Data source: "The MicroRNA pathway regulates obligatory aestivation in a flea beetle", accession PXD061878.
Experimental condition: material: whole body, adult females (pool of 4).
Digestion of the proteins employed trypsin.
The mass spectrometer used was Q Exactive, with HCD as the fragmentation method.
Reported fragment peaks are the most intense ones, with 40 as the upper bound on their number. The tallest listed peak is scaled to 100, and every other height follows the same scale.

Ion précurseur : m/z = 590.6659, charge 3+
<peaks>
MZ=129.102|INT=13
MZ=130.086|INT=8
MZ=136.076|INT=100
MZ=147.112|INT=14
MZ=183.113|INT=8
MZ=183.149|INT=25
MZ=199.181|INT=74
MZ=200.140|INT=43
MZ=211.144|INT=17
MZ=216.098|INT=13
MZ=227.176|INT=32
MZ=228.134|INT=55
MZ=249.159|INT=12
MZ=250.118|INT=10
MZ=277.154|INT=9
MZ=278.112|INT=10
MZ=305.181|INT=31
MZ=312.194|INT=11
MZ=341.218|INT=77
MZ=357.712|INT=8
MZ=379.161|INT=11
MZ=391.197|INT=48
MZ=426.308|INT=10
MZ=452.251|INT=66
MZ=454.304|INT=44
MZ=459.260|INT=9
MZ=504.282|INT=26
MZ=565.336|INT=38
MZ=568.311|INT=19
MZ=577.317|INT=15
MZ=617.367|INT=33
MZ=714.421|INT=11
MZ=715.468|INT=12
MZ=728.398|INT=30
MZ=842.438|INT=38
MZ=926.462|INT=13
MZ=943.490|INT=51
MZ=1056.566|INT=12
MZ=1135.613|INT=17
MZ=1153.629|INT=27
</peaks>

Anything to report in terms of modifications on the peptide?
No.

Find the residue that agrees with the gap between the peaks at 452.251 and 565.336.
With a residue mass of 113.084, leucine or isoleucine (L/I) matches the gap of 113.085.

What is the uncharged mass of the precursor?
From (m/z − 1.00728) × 3 we get 1768.976 Da.

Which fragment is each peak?
147.112: y1 +K, 305.181: y3 +GT, 452.251: y4 +F, 565.336: y5 +I, 728.398: y6 +Y, 842.438: y7 +N, 943.490: y8 +T, 1056.566: y9 +L, 1153.629: y10 +P, 577.317: y10++, 227.176: b2 +II, 341.218: b3 +N, 454.304: b4 +L, 617.367: b5 +Y, 714.421: b6 +P, 129.102: y1-H2O, 130.086: y1-NH3, 926.462: y8-NH3, 1135.613: y10-H2O, 568.311: y10-H2O++, 199.181: a2, 426.308: a4, 183.149: int PL-CO, 200.140: int IN-CO, 211.144: int PL, 216.098: int TN, 228.134: int IN, 249.159: int LY-CO, 250.118: int NY-CO, 277.154: int LY, 278.112: int NY, 312.194: int PLT, 379.161: int TNY, 391.197: int NLY, 504.282: int INLY, 136.076: immonium Y

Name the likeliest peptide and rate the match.
IINLYPLTNYIFGTK
Confidence: firm

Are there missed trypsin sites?
No.

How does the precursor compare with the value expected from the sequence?
The expected m/z is 590.6661, making the error -0.3 ppm.